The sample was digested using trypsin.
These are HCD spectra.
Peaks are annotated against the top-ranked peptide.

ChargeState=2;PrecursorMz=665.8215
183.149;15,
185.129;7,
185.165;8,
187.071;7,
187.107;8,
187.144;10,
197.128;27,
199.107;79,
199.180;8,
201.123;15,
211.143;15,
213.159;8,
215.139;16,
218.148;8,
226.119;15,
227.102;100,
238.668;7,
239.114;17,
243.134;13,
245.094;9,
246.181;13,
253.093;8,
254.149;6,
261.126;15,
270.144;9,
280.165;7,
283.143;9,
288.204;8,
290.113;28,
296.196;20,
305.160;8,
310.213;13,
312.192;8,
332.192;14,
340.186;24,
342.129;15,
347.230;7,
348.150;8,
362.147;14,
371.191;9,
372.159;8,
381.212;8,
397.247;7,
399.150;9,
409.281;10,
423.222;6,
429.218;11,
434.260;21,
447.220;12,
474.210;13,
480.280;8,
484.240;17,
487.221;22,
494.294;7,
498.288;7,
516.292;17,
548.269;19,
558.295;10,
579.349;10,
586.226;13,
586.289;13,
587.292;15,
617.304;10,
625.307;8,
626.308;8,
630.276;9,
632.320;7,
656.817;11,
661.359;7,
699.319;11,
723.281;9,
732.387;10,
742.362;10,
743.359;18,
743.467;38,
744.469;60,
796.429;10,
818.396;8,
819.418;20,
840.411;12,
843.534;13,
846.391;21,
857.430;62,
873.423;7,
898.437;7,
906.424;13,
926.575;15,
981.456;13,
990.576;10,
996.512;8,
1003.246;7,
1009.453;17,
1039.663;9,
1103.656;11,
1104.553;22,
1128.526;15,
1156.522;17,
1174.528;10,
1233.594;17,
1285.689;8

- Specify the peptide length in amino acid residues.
  13 amino acid residues.

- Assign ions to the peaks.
  199.107 a2; 201.123 y2-NH3; 218.148 y2; 227.102 b2; 332.192 y3; 342.129 b3; 399.150 b4; 447.220 y4; 548.269 y5; 617.304 y12(2+); 656.817 prec-H2O(2+); 732.387 y7; 819.418 y8; 981.456 b10-H2O; 1104.553 y11; 1233.594 y12

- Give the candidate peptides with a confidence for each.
  PEDGLSALTDNAK
Posterior probability: 90%

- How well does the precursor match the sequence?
  The error is -9.6 ppm, given a calculated m/z of 665.8279.